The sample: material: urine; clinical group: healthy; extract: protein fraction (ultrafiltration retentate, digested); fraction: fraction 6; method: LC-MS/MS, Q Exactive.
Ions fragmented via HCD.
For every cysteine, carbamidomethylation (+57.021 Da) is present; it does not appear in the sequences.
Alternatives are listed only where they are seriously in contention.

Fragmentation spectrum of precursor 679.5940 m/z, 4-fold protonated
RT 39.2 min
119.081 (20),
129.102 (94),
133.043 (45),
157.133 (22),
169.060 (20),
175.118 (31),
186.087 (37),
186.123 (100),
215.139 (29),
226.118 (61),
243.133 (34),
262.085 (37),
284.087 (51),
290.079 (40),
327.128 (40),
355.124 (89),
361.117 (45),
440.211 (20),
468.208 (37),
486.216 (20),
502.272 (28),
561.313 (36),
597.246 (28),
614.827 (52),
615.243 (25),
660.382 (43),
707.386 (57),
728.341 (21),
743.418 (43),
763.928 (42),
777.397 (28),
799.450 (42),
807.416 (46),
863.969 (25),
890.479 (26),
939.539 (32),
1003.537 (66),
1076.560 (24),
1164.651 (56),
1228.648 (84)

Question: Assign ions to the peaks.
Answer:
175.118	y1 +R
561.313	y4 +TWV
660.382	y5 +V
807.416	y6 +M[+15.9949]
1003.537	y8 +PV
502.272	y8^2
1228.648	y10 +PQ
614.827	y10^2
707.386	y12^2 +GK
763.928	y13^2 +I
799.450	y14^2 +A
863.969	y15^2 +E
486.216	b5
728.341	b7 +EL
743.418	y6-64
939.539	y8-64
1164.651	y10-64
169.060	b2-18
284.087	b3-18
355.124	b4-18
468.208	b5-18
597.246	b6-18
186.123	int(GK)
215.139	int(LT)
226.118	int(PQ)
243.133	int(LE)
262.085	int(TC)
290.079	int(CE)
361.117	int(CEA)
133.043	immonium C(cam)

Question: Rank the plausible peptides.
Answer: EGDALELTCEAIGKPQPVM[+15.9949]VTWVR, very high, 99%

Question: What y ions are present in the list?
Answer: y1, y4, y5, y6, y8, y10, y12, y13, y14 and y15.

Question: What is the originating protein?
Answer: Cell adhesion molecule 1 (CADM1, Q9BY67), residues 259 to 282.

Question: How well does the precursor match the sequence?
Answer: A theoretical m/z of 679.5925 puts the error at +2.3 ppm.